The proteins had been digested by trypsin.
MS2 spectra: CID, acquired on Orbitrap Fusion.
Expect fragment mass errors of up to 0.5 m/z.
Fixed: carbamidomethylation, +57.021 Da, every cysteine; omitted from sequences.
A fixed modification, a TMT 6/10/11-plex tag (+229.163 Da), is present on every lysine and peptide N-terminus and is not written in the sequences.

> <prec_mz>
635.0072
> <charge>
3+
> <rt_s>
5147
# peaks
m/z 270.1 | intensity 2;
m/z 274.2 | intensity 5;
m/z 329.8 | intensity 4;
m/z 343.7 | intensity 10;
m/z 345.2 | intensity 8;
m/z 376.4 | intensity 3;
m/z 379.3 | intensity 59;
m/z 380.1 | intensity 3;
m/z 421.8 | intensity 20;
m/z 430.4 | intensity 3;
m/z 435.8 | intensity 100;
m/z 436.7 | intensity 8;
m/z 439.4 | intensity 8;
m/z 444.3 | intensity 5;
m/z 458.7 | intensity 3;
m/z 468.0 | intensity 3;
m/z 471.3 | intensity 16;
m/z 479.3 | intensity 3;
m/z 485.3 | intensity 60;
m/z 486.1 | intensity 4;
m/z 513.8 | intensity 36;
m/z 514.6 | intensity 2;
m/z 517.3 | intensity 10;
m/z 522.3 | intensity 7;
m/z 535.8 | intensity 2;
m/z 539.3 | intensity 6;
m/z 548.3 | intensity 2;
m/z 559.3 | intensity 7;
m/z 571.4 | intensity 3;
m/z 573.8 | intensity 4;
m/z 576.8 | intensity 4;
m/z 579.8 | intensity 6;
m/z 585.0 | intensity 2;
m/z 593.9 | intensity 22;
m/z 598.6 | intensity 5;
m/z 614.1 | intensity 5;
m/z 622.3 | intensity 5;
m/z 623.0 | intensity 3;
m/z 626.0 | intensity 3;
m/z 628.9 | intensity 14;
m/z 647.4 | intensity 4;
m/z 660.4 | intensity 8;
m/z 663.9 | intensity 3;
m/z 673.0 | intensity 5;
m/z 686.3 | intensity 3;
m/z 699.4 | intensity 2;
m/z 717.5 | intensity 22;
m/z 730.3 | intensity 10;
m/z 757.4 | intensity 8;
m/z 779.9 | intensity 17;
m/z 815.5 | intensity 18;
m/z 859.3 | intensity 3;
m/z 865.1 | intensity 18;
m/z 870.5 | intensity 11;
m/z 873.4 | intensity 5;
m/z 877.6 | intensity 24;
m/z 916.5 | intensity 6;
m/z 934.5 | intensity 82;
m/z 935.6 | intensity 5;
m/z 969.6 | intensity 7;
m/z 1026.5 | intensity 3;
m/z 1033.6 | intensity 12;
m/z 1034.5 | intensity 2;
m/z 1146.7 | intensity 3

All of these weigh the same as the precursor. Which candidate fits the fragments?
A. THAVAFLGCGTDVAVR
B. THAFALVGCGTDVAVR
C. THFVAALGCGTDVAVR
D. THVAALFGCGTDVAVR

Choose B, THAFALVGCGTDVAVR. The counts of b and y ions that match are 23 for A, 33 for B, 21 for C and 21 for D.

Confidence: firm, 99%
Explained peaks: 274.2 (y(2)), 345.2 (y(3)), 444.3 (y(4)), 559.3 (y(5)), 660.4 (y(6)), 717.5 (y(7)), 877.6 (y(8)), 439.4 (y(8)++), 934.5 (y(9)), 468.0 (y(9)++), 1033.6 (y(10)), 517.3 (y(10)++), 1146.7 (y(11)), 573.8 (y(11)++), 539.3 (b(3)), 343.7 (b(4)++), 757.4 (b(5)), 379.3 (b(5)++), 870.5 (b(6)), 435.8 (b(6)++), 969.6 (b(7)), 485.3 (b(7)++), 1026.5 (b(8)), 513.8 (b(8)++), 593.9 (b(9)++), 622.3 (b(10)++), 673.0 (b(11)++), 730.3 (b(12)++), 779.9 (b(13)++), 815.5 (b(14)++), 865.1 (b(15)++), 699.4 (y(7)-H2O), 916.5 (y(9)-H2O), 935.6 (y(9) isotope), 1034.5 (y(10) isotope)